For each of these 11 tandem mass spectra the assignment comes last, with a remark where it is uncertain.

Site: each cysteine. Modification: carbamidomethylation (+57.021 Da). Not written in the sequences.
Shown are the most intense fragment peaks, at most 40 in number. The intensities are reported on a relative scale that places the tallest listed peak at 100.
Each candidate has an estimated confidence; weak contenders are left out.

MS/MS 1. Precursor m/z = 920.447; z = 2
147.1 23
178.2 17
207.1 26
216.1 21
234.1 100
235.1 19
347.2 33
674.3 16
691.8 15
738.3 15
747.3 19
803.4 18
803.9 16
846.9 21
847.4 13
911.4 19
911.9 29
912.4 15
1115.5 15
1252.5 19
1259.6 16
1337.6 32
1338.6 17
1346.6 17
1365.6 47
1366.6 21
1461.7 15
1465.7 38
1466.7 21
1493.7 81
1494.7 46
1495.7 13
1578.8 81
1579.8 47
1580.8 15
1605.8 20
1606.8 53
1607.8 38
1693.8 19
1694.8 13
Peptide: not identified

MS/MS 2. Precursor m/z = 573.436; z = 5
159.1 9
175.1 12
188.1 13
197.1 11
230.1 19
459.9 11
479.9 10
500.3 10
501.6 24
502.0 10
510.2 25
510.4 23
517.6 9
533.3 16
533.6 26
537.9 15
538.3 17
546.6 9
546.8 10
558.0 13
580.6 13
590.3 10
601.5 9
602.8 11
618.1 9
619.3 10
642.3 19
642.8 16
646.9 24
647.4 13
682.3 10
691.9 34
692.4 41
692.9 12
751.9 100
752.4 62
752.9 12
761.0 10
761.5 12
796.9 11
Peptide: no confident match

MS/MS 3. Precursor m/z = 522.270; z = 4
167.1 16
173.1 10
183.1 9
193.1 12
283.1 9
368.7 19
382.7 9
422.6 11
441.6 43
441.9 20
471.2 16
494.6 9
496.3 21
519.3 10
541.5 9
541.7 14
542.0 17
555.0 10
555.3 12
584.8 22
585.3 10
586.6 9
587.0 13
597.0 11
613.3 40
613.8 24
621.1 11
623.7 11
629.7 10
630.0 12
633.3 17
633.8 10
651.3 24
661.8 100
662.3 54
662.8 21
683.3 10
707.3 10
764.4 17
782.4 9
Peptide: no confident match

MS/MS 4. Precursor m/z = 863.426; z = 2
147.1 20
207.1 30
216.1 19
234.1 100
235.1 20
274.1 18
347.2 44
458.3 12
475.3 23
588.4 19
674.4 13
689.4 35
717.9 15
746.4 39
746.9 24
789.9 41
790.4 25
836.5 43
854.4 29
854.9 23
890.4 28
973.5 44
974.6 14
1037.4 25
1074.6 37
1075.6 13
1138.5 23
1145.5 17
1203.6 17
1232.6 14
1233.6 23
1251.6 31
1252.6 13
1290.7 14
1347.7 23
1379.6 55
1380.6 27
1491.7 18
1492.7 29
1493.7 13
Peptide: unidentified

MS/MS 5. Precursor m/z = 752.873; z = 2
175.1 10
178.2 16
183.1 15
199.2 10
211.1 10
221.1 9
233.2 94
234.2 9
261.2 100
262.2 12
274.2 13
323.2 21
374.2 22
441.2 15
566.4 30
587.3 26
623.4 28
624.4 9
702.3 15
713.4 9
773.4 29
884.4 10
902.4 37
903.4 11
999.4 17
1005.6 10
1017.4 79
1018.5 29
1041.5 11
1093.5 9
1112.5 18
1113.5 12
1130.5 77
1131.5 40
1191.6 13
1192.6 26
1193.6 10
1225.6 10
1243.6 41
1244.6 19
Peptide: YLIDSSILT[Phospho]TGNK, 0.50; YLIDSSILTT[Phospho]GNK, 0.45
Peak identities for the first candidate:
y2: 261.2
y6: 713.4
y9-H3PO4: 902.4
y9-H3PO4 iso1: 903.4
y10-H3PO4: 1017.4
y10-H3PO4 iso1: 1018.5
y11-H3PO4: 1130.5
y11-H3PO4 iso1: 1131.5
y12-H3PO4: 1243.6

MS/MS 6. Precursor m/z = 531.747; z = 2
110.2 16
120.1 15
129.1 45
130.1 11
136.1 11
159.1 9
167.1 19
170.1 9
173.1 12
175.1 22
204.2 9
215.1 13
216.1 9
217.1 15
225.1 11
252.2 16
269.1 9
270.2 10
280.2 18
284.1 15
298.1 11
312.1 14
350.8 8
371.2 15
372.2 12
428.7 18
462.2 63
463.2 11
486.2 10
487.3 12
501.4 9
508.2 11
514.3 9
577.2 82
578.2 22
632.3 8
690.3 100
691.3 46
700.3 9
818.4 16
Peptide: unassigned

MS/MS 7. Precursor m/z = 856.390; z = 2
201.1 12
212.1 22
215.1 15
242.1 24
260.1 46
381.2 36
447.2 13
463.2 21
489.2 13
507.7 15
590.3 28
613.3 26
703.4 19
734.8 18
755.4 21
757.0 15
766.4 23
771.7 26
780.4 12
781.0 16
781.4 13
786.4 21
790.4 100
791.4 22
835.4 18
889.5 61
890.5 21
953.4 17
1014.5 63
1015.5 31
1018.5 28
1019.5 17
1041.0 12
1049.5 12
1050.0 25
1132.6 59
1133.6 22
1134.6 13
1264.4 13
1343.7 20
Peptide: unidentified

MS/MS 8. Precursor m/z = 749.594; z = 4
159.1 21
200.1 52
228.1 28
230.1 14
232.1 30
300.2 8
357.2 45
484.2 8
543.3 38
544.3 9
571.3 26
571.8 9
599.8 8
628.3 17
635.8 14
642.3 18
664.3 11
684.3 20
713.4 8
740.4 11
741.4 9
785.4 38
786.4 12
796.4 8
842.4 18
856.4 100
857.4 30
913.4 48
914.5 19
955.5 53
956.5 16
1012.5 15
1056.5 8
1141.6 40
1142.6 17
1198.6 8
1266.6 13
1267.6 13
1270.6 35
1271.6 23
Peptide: unassigned

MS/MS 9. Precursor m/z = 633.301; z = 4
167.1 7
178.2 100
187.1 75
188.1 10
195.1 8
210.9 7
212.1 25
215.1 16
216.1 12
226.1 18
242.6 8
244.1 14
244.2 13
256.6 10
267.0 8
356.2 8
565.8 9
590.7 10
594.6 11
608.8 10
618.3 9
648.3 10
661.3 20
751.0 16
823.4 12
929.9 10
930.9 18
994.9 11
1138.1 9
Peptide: unknown

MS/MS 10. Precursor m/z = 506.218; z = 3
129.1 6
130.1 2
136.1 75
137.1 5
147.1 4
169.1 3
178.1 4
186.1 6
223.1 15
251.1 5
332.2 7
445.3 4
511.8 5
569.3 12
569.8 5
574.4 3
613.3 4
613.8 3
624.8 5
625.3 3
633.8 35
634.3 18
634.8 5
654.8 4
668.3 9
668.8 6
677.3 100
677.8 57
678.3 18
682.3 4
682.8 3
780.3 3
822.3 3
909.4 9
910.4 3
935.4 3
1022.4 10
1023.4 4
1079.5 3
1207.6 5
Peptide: not identified

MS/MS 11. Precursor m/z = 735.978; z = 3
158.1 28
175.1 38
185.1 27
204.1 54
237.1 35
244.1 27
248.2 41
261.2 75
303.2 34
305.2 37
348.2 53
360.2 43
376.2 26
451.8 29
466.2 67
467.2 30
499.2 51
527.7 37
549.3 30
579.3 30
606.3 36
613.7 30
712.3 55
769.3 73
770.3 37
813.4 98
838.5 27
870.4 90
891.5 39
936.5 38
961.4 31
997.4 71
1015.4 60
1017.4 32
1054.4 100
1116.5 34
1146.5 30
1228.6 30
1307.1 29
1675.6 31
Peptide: unassigned

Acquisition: Taxon: Plasmodium berghei anka. MS2 resolution: low (0.5 m/z tolerance).